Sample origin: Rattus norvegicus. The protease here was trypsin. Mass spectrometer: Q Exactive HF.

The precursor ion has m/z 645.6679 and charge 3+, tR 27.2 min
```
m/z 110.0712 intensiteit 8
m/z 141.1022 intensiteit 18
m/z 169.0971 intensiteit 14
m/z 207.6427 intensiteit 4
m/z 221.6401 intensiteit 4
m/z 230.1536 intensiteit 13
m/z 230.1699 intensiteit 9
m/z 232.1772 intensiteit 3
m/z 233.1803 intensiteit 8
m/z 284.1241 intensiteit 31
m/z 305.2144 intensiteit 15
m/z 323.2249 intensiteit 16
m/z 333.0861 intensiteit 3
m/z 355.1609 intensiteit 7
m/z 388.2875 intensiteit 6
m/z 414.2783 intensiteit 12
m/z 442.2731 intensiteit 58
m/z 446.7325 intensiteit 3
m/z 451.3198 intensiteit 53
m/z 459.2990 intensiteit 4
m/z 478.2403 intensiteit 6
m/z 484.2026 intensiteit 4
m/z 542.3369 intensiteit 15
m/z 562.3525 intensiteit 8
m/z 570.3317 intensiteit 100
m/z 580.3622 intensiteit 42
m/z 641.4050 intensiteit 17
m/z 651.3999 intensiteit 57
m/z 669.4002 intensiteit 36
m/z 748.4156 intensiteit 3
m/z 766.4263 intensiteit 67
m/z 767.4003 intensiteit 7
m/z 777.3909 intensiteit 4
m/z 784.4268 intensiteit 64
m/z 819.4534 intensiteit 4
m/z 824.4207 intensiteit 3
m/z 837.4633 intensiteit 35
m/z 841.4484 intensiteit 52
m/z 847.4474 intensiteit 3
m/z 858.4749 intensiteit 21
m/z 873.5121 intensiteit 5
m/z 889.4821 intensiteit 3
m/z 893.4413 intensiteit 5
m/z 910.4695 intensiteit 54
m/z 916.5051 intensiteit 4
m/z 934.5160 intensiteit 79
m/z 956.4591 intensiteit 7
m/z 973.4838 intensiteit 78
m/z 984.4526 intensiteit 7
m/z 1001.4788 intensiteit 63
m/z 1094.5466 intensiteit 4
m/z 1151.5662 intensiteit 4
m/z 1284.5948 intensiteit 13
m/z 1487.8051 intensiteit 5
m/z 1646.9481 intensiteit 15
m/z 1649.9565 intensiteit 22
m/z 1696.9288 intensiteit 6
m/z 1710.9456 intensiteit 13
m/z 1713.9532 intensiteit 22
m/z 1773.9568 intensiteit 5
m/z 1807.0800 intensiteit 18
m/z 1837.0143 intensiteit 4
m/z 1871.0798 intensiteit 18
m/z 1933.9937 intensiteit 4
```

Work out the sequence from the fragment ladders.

The precursor, m/z 645.6679 with charge state 3+, has neutral mass 1933.982 Da.

From a start of water plus a proton (19.018), the y ions read from the C-terminal end:
y1 451.3198: +432.3020 = K(+304.21)
y2 580.3622: +129.0424 = E
y3 651.3999: +71.0377 = A
y4 766.4263: +115.0264 = D
y5 837.4633: +71.0370 = A
y6 934.5160: +97.0527 = P
y7 1094.5466: +160.0306 = C(+57.02)
y8 1151.5662: +57.0196 = G
Subtracting the last y ion from MH+: 783.42 = a gap (residues unknown)

Reading the b ions from the N-terminus, with a proton (1.007) as the start:
b1 442.2731: +441.2658 = H with the terminal +304.21
b2 570.3317: +128.0586 = Q
b3 669.4002: +99.0685 = V
b4 784.4268: +115.0266 = maybe D
b5 841.4484: +57.0216 = G
b6 1001.4788: +160.0304 = C(+57.02)
b(n) 1284.5948: +283.1160 = a gap (could be P + W, in either order)
(MH+ - H2O) less the final b ion: 632.38 = a gap (residues unknown)

Result: [+304.2071]-HQV[115.0266]GC[+57.0215]PADAEK[+304.2071], incomplete where a mass is shown.

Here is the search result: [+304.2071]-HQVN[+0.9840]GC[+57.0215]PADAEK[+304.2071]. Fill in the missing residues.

115.0266 = N[+0.9840] (calculated 115.027)
Total: 1933.981 Da calculated, 1933.982 Da from the precursor.

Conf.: secure, 99%
Labelled peaks: y1 451.3198, y2 580.3622, y3 651.3999, y4 766.4263, y5 837.4633, y6 934.5160, y7 1094.5466, y8 1151.5662, b1 442.2731, b1²⁺ 221.6401, b2 570.3317, b3 669.4002, b4 784.4268, b5 841.4484, b6 1001.4788, b9 1284.5948, y2-H2O 562.3525, y4-H2O 748.4156, y5-H2O 819.4534, y6-H2O 916.5051, b4-NH3 767.4003, b5-NH3 824.4207, b6-NH3 984.4526, a1 414.2783, a2 542.3369, a3 641.4050, a6 973.4838, PA-CO internal 141.1022, PA internal 169.0971, PAD internal 284.1241, N[+0.9840]GC[+57.0215] internal 333.0861, PADA internal 355.1609, PADAE internal 484.2026, immonium H 110.0712, whole tag 305.2144